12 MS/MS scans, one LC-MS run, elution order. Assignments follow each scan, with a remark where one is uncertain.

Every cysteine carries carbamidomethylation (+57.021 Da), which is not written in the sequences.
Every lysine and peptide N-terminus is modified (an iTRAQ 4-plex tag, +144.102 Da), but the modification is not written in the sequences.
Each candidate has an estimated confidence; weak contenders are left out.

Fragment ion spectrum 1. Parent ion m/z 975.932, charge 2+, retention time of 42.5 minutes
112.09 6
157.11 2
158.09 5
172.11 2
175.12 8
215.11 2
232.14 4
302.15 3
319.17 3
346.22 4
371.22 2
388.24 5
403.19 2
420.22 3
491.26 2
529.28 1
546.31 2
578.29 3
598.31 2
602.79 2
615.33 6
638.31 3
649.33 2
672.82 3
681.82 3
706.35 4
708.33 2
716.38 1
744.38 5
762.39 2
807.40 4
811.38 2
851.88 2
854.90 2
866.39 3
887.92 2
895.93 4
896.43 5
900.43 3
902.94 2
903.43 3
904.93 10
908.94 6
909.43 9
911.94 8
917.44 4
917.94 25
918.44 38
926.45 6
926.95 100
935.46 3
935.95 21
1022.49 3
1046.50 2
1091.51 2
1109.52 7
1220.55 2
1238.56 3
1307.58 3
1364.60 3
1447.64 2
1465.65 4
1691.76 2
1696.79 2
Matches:
#1 SRTGS(ph)ESSQTGASATSGR | firm
Modifications: phosphorylation on S5 | Source protein: Eukaryotic translation initiation factor 4B (Eif4b, Q8BGD9) | Organism: Mus musculus
Matched peaks:
926.95	parent-H3PO4²⁺
918.44	b8-H3PO4
175.12	y1
1109.52	y12
615.33	b5-H3PO4
112.09	R-NH3 immonium
388.24	b2
744.38	b6-H3PO4
158.09	y1-NH3
1465.65	y16-H3PO4
232.14	b1
706.35	y8
807.40	y9
917.44	y10-H2O
319.17	y3
681.82	b13-H3PO4²⁺
1022.49	y11
302.15	y3-NH3
935.46	y10
1364.60	y15-H3PO4
578.29	y6
420.22	y4
1238.56	y13
1307.58	y14-H3PO4
638.31	b12-H3PO4²⁺
491.26	y5
602.79	b11-H3PO4²⁺
546.31	b4
371.22	b2-NH3
1220.55	y13-H2O
215.11	y2-NH3
403.19	y4-NH3
1046.50	b9-H3PO4
811.38	b16-H3PO4²⁺
649.33	y7
1091.51	y12-H2O
157.11	y1-H2O
529.28	b4-NH3

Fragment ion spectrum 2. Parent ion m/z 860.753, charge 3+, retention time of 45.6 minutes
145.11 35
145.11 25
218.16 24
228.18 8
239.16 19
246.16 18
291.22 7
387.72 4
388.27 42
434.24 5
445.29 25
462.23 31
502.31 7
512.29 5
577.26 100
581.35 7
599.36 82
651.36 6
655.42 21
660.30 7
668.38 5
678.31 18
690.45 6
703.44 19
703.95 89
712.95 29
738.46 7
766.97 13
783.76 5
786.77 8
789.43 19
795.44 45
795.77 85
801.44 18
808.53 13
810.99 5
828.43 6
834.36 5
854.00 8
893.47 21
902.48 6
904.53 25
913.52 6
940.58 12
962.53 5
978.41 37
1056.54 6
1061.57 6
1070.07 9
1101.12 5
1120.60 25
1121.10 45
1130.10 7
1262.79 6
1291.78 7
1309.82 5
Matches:
#1 TSEDTSSGS(ph)PPKKS(ph)PGGPK | fair
#2 TSEDTS(ph)SGSPPKKS(ph)PGGPK | speculative
#3 TSEDTSS(ph)GSPPKKS(ph)PGGPK | speculative
Localization is not certain.
Source protein: Apoptosis inhibitor 5 (Api5, O35841) | Organism: Mus musculus
Matched peaks, taking the likeliest candidate:
577.26	b4
703.95	y10-H3PO4²⁺
599.36	y5
388.27	y2
978.41	b9-H3PO4
145.11	tag ion
462.23	b3
445.29	y3
218.16	a1
655.42	y9-H3PO4²⁺
246.16	b1
678.31	b5
940.58	y7-H3PO4
291.22	y1
502.31	y4
660.30	b5-H2O
668.38	y6-H3PO4
834.36	b7-H2O
434.24	a3

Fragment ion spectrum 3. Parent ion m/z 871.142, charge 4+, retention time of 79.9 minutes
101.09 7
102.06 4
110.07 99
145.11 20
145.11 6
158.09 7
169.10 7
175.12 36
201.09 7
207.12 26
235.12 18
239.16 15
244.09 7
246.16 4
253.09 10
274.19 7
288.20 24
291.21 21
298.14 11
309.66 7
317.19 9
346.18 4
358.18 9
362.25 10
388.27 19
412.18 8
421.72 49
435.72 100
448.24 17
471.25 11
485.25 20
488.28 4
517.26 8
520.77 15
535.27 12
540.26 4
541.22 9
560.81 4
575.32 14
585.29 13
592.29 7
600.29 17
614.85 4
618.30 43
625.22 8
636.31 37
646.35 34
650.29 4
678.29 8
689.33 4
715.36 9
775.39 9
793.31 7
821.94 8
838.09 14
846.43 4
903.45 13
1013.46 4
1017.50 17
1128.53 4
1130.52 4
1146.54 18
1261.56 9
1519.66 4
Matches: no reliable match
A peptide near this m/z would explain some peaks: TAMSTPHVAEPAENEHDEQDENGAEASAELR, 4+, precursor 870.64. Ions: y1 175.12, y2 288.20, b2 317.19, b3 448.24, y4 488.28, b4 535.27, y5 575.32, b5 636.31, y6 646.35, y7 775.39, y8 846.43, y9 903.45, y10 1017.50, y11 1146.54, y12 1261.56

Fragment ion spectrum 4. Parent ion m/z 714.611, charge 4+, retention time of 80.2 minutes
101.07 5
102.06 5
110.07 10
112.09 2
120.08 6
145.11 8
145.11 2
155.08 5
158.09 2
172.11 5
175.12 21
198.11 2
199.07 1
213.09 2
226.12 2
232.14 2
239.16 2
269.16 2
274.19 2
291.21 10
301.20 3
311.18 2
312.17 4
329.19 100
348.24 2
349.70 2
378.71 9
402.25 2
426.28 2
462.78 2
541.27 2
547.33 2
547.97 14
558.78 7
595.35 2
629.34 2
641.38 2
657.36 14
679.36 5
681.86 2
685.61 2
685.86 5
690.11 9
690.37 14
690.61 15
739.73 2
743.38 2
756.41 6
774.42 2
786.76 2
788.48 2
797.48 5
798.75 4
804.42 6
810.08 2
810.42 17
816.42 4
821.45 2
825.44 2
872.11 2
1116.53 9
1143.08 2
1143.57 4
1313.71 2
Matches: no peptide assigned

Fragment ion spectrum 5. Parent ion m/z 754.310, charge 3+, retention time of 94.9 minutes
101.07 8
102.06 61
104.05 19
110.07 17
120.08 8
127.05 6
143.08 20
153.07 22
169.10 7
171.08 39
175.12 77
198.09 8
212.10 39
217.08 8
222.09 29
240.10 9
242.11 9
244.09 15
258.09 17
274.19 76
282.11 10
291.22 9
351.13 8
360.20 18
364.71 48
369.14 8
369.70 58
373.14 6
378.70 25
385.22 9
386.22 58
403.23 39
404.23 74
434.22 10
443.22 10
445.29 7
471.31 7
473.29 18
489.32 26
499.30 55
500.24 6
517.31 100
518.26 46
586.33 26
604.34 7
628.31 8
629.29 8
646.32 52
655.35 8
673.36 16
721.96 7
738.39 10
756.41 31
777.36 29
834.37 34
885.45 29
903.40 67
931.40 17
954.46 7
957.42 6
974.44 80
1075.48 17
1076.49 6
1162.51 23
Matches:
#1 SATLSS(ph)TESTAS(ph)GMQDEVR | fair
#2 SATLSST(ph)ESTAS(ph)GMQDEVR | speculative
#3 SATLS(ph)STESTAS(ph)GMQDEVR | speculative
Localization is not certain.
Source protein: A-kinase anchor protein 12 (Akap12, Q9WTQ5) | Organism: Mus musculus
Matched peaks, taking the likeliest candidate:
517.31	b4
974.44	y9-H3PO4
175.12	y1
274.19	y2
404.23	b3
903.40	y8-H3PO4
102.06	E immonium
386.22	b3-H2O
499.30	b4-H2O
646.32	y5
518.26	y4
403.23	y3
834.37	y7
777.36	y6
489.32	a4
586.33	b5-H2O
1162.51	y11-H3PO4
104.05	M immonium
1075.48	y10-H3PO4
673.36	b6-H3PO4
244.09	QD internal
385.22	y3-H2O
629.29	y5-NH3
628.31	y5-H2O
217.08	ES internal
101.07	Q immonium
604.34	b5
373.14	QDE internal
500.24	y4-H2O

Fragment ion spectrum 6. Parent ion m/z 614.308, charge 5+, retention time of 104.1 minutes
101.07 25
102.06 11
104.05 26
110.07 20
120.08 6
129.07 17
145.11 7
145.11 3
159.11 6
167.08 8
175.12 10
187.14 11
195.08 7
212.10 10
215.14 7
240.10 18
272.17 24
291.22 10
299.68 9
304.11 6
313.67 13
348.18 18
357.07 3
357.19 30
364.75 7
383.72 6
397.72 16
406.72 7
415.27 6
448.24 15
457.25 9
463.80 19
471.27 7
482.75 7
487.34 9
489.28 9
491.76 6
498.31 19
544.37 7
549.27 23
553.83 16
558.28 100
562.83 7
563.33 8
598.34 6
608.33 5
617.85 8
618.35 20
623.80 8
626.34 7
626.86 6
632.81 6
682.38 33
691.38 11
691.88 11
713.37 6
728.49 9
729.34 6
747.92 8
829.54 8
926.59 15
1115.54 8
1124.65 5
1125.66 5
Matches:
#1 SGISHSVTSDMQTIEQES(ph)PTLAKPR | firm
Modifications: phosphorylation on S18 | Source protein: ADP-ribosylation factor GTPase-activating protein 3 (Arfgap3, Q9D8S3) | Organism: Mus musculus
Matched peaks:
558.28	b10²⁺
357.19	b6²⁺
104.05	M immonium
101.07	Q immonium
272.17	y2
549.27	b10-H2O²⁺
110.07	H immonium
463.80	y7²⁺
498.31	y8-H3PO4²⁺
348.18	b6-H2O²⁺
397.72	b7-H2O²⁺
448.24	b8-H2O²⁺
926.59	y7
313.67	b5²⁺
187.14	TI-CO internal
102.06	E immonium
691.88	y11-H3PO4²⁺ iso1
691.38	y11-H3PO4²⁺
175.12	y1
457.25	b8²⁺
489.28	b4
728.49	y5
1115.54	b10
563.33	y9-H3PO4²⁺ iso1
747.92	y12-H3PO4²⁺
829.54	y6
623.80	b11²⁺
544.37	y3
215.14	TI internal
145.11	tag ion
471.27	b4-H2O
626.34	b5
562.83	y9-H3PO4²⁺
406.72	b7²⁺
364.75	y5²⁺
713.37	b6
491.76	b9-H2O²⁺
729.34	b13-H2O²⁺
415.27	y6²⁺
304.11	TSD internal
626.86	y10-H3PO4²⁺
598.34	a5
1125.66	y9-H3PO4 iso1
608.33	b5-H2O
1124.65	y9-H3PO4

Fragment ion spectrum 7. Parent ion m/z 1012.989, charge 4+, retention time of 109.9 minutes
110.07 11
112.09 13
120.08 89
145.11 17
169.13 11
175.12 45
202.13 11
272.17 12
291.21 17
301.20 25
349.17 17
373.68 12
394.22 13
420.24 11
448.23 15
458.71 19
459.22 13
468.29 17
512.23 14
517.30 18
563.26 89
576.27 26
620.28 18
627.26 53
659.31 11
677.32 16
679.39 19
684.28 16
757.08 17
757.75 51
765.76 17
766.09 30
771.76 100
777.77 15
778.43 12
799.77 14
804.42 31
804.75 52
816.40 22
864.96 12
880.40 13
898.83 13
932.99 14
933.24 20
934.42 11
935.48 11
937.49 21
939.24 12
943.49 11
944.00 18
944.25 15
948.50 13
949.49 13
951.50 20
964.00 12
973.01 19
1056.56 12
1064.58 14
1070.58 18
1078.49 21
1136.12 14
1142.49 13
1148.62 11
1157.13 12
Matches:
#1 GM(ox)YDGPVFDLTTT(ph)PKGGTPAGSTRGS(ph)PTRPNPPVR | tentative
#2 GM(ox)YDGPVFDLTTT(ph)PKGGTPAGS(ph)TRGSPTRPNPPVR | speculative
#3 GM(ox)YDGPVFDLT(ph)TTPKGGTPAGSTRGS(ph)PTRPNPPVR | speculative
#4 GM(ox)YDGPVFDLTT(ph)TPKGGTPAGSTRGS(ph)PTRPNPPVR | speculative
Localization is not certain.
Matched peaks, taking the likeliest candidate:
120.08	F immonium
563.26	b4-CH4SO
627.26	b4
804.75	y22³⁺ iso1
175.12	y1
804.42	y22³⁺
816.40	b7-CH4SO
1078.49	b9-CH4SO
679.39	y6
944.00	y19-H3PO4²⁺
620.28	b5-CH4SO
517.30	y9²⁺
349.17	b2
468.29	y4
145.11	tag ion
684.28	b5
448.23	b3-CH4SO
512.23	b3
1142.49	b9
112.09	R-NH3 immonium
880.40	b7
459.22	PVFD internal
1157.13	y22-H3PO4²⁺
864.96	y17-H3PO4²⁺
202.13	b1

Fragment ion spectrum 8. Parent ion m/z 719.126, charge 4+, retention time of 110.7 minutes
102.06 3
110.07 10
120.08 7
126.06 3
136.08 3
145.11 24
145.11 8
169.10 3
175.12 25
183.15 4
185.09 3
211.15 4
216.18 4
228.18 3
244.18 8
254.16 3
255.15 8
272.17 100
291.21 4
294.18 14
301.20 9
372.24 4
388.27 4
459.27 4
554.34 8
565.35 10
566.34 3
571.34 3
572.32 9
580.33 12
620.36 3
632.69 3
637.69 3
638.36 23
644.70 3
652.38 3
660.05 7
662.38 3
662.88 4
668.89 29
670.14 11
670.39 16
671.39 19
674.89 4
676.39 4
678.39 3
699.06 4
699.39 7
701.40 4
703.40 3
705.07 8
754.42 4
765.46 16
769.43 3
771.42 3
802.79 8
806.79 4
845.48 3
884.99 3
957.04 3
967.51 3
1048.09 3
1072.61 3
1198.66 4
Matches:
#1 VQSLEGEKLS(ph)PKSDISPLT(ph)PR | good
#2 VQSLEGEKLS(ph)PKSDIS(ph)PLTPR | speculative
Localization is not certain.
Modifications: phosphorylation on S10 and phosphorylation on T19 | Source protein: Microtubule-associated protein 1B (Map1b, P14873) | Organism: Mus musculus
Matched peaks, taking the likeliest candidate:
272.17	y2
668.89	y11-H3PO4²⁺
175.12	y1
145.11	tag ion
671.39	b10-H3PO4²⁺
765.46	y7-H3PO4
580.33	b8²⁺
565.35	y5-H3PO4
572.32	PKSD internal
244.18	b1
554.34	b4-H2O
255.15	y2-NH3
459.27	b3
211.15	PL internal
216.18	a1
372.24	b2
701.40	b5
183.15	PL-CO internal
967.51	y9-H3PO4
620.36	y10-H3PO4²⁺
185.09	SP internal
957.04	b14-H3PO4²⁺
652.38	y6-H3PO4
254.16	y2-H2O
102.06	E immonium

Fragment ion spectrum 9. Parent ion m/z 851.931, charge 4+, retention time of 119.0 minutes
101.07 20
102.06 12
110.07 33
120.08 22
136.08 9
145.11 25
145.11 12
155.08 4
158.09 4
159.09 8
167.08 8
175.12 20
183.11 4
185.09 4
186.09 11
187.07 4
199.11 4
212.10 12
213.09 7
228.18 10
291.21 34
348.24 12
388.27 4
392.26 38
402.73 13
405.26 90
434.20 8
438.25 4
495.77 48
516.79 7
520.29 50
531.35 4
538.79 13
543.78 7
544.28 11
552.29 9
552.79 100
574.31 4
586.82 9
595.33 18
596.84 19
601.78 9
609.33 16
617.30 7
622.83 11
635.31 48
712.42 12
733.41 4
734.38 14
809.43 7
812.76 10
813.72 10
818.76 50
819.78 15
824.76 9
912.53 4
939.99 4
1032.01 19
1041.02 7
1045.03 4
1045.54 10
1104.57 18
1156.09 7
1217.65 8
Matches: unidentified

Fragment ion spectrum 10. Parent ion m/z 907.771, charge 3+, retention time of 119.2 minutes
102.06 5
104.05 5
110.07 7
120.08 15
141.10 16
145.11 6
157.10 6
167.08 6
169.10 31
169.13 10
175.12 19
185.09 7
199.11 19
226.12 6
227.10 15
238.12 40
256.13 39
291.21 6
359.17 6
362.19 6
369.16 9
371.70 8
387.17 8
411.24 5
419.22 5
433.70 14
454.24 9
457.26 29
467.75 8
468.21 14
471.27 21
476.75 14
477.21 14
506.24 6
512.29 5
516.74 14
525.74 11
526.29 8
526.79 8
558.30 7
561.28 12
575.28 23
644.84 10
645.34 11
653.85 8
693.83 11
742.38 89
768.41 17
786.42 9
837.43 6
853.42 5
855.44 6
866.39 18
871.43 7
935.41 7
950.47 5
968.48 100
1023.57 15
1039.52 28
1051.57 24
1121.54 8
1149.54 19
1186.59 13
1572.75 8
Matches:
#1 SRS(ph)PVDSPVPASMFAPEPSSPGAAR | fair
#2 S(ph)RSPVDSPVPASMFAPEPSSPGAAR | speculative
Localization is not certain.
Source protein: GTP-binding protein 1 (Gtpbp1, O08582) | Organism: Mus musculus
Matched peaks, taking the likeliest candidate:
968.48	y10
742.38	y8
238.12	PAS-H2O internal
256.13	PAS internal
169.10	PA internal
457.26	b3-H3PO4
1039.52	y11
1051.57	b9-H3PO4
575.28	b9²⁺
471.27	y5
199.11	PE-CO internal
175.12	y1
1149.54	b9
866.39	b6
768.41	b6-H3PO4
141.10	PA-CO internal
120.08	F immonium
227.10	PE internal
477.21	b7²⁺
433.70	b6²⁺
476.75	b8-H3PO4²⁺
468.21	b7-H2O²⁺
516.74	b8-H2O²⁺
1186.59	y12
525.74	b8²⁺
645.34	y7
693.83	b12-H2O²⁺
454.24	y5-NH3
371.70	y8²⁺
387.17	PASM internal
526.79	b9-H3PO4²⁺ iso1
1572.75	y16
526.29	b9-H3PO4²⁺
1121.54	a9
653.85	b12-H3PO4²⁺
558.30	y6
185.09	SP internal
871.43	y9
935.41	b7-H2O
226.12	PGA internal
855.44	b7-H3PO4
157.10	SP-CO internal
167.08	SP-H2O internal
145.11	tag ion
102.06	E immonium
853.42	y9-H2O
104.05	M immonium
950.47	y10-H2O

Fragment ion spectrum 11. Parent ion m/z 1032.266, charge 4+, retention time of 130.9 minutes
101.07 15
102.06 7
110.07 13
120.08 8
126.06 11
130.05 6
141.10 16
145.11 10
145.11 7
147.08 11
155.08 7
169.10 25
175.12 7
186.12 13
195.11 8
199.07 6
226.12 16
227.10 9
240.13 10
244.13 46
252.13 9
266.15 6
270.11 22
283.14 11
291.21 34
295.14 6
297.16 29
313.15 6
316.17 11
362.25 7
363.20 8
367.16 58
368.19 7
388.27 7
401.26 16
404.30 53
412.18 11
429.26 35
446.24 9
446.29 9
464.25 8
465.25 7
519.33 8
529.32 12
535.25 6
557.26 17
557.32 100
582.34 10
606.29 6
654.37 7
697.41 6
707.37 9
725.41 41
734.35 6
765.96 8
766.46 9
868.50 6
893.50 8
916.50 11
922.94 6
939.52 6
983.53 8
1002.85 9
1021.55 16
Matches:
#1 GFVRPFCMAYISADQHKIMQQFQELSAEFSK | speculative
#2 GNSGPRPSKTGSISSQSNSGPRSSNTDSSSSSSPGNIK | speculative
More than one peptide fits the precursor and some of the fragments.
Matched peaks, taking the likeliest candidate:
725.41	y5
291.21	y1
101.07	Q immonium
110.07	H immonium
145.11	tag ion
707.37	y5-H2O
120.08	F immonium
363.20	y5²⁺
102.06	E immonium
654.37	y4

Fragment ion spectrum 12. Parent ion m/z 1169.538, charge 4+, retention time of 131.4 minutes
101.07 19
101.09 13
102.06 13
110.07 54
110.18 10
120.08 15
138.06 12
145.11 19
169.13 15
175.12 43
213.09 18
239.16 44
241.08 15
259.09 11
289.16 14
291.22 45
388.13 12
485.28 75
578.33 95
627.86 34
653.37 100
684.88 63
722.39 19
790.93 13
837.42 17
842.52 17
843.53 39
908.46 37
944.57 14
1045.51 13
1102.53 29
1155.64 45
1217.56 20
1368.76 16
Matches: no confident match

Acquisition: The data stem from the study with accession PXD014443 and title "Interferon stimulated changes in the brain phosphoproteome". Sampled organism(s): Mus musculus. Experimental condition: material: primary astrocytes; extract: singly phosphorylated peptides; fraction: 2. Proteolysis: trypsin. The mass spectrometer was Q Exactive.